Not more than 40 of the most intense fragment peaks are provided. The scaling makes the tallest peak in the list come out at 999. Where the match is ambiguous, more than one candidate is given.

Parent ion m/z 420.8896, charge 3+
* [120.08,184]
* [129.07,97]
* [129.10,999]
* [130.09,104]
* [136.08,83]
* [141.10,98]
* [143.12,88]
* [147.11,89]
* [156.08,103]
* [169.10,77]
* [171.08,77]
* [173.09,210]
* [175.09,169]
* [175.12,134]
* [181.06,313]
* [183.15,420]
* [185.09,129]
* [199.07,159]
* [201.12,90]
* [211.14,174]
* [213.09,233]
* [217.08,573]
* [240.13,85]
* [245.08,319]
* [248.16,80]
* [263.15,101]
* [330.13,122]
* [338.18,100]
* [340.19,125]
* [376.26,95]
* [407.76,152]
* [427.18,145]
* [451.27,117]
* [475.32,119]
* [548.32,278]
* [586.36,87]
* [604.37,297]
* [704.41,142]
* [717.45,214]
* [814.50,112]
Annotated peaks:
* 129.10 = y(1)-H2O
* 217.08 = a(2)
* 245.08 = b(2)
* 604.37 = y(5)
* 717.45 = y(6)
* 407.76 = y(7)++
* 340.19 = int. PIE
* 475.32 = y(4)
* 814.50 = y(7)
* 130.09 = y(1)-NH3
* 376.26 = y(3)
* 147.11 = y(1)
* 586.36 = y(5)-H2O
* 248.16 = y(2)
Best hit: DEMAPIEVKTK (0.99)
Theoretical neutral mass: 1259.6431 Da
Share of listed intensity explained: 46%
Backbone bonds with an ion: 8 of 10
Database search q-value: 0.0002
Protein's organism: Homo sapiens
Stretches of unproven order: D1-E2, M3-A4

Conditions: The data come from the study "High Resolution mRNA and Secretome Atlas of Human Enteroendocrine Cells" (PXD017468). The specimen is from Homo sapiens. The sample: material: organoid conditioned medium; treatment: forskolin; dose: 10 µM; time: 24 h secretion after 5 days differentiation; extract: 10 kDa filtrate, endogenous peptides. Cleavage enzyme: trypsin. Acquisition: HCD on Q Exactive HF.